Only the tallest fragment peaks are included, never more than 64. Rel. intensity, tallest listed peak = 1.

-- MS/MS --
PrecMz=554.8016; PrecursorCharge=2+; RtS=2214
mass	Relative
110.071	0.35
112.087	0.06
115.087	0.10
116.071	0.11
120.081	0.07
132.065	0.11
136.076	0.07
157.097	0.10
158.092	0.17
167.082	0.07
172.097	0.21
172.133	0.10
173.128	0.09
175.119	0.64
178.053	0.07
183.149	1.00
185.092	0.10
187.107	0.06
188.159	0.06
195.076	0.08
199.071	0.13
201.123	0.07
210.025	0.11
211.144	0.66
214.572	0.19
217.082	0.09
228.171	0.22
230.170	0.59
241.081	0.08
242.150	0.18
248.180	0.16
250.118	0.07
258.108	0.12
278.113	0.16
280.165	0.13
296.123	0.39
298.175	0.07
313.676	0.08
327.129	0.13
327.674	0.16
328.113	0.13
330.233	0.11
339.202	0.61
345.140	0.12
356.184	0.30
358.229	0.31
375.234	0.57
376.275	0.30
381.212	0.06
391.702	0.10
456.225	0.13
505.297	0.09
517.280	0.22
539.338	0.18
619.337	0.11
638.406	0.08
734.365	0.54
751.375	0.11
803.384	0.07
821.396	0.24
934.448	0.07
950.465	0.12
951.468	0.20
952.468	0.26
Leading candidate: [+229.1629]-QFNDSLR (firm)
Modifications: a TMT 6/10/11-plex tag on the N-terminus
Theoretical neutral mass: 1107.5876 Da
Matched intensity: 29%
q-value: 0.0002
Order not fixed by the main ion series: none
Marked peaks:
175.119 → y1 +R
375.234 → y3 +SL
751.375 → y6 +FND
358.229 → b1 +[+229.1629]-Q
505.297 → b2 +F
619.337 → b3 +N
734.365 → b4 +D
821.396 → b5 +S
158.092 → y1-17
803.384 → b5-18
330.233 → a1
112.087 → R-17 immonium
120.081 → F immonium
230.170 → cleaved tag

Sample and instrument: Digest: trypsin.